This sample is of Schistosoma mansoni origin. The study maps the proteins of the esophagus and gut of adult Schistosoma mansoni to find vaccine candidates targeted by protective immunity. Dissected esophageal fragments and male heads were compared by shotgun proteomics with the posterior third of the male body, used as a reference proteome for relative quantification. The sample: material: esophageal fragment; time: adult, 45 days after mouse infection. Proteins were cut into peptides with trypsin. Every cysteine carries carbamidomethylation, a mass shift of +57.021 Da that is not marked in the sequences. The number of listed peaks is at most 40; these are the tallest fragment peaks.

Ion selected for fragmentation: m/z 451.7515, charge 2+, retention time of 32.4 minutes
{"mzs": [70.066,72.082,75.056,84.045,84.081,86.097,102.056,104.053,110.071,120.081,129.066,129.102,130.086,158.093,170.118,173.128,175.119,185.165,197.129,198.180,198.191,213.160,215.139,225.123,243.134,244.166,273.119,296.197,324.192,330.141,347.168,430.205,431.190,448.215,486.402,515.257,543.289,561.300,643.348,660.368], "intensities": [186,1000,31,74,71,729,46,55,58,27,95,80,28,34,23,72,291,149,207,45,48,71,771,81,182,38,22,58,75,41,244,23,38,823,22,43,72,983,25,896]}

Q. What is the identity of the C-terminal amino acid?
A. Residue: arginine (R).

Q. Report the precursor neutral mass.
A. That works out to 901.488 Da: (m/z − 1.00728) × 2.

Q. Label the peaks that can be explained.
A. 175.119 (y1); 347.168 (y3); 448.215 (y4); 561.300 (y5); 660.368 (y6); 243.134 (b2); 158.093 (y1-NH3); 273.119 (y2-NH3); 330.141 (y3-NH3); 430.205 (y4-H2O); 431.190 (y4-NH3); 543.289 (y5-H2O); 225.123 (b2-H2O); 324.192 (b3-H2O); 102.056 (a1); 215.139 (a2); 185.165 (internal IV-CO); 213.160 (internal IV); 72.082 (Imm-V); 84.045 (Imm-E-H2O); 86.097 (Imm-L/I)

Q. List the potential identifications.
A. {"EIVLTGDR": "99%"}